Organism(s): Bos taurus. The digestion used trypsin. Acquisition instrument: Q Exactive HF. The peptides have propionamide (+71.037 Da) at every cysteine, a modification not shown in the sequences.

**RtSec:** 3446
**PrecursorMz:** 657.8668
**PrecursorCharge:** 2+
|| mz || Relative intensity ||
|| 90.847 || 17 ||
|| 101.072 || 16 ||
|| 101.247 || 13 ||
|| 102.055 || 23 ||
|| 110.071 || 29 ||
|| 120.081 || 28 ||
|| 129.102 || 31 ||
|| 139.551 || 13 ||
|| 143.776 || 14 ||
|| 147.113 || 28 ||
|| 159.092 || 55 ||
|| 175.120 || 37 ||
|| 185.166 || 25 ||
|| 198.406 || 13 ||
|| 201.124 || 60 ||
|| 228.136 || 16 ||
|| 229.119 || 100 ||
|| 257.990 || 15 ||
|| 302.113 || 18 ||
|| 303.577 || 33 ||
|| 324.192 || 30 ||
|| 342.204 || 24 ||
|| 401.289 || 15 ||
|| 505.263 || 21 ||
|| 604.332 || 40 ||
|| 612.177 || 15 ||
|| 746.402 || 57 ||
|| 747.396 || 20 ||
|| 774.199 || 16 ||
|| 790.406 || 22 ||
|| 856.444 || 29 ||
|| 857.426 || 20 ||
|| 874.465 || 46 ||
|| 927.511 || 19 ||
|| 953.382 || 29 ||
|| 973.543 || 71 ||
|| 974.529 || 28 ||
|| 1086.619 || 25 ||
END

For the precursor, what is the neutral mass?
Evaluating 2 × (m/z − 1.00728) gives 1313.719 Da.

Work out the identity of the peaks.
y1 +R 175.120, y3 +II 401.289, y6 +TED 746.402, y7 +Q 874.465, y8 +V 973.543, y9 +I 1086.619, b2 +EV 229.119, b3 +I 342.204, b3-18 324.192, a1 102.055, a2 201.124, int. VQ 228.136, imm(Q) 101.072

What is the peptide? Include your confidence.
EVIVQTEDIIR
Probability correct: 99%

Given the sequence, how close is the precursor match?
Using the theoretical m/z of 657.8668, one obtains an error of 0.0 ppm.

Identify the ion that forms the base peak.
m/z 229.119 is due to b2, that is, the first 2 residues (EV), charge 1+.

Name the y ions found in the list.
y1, y3, y6, y7, y8 and y9.

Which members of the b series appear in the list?
b2 and b3.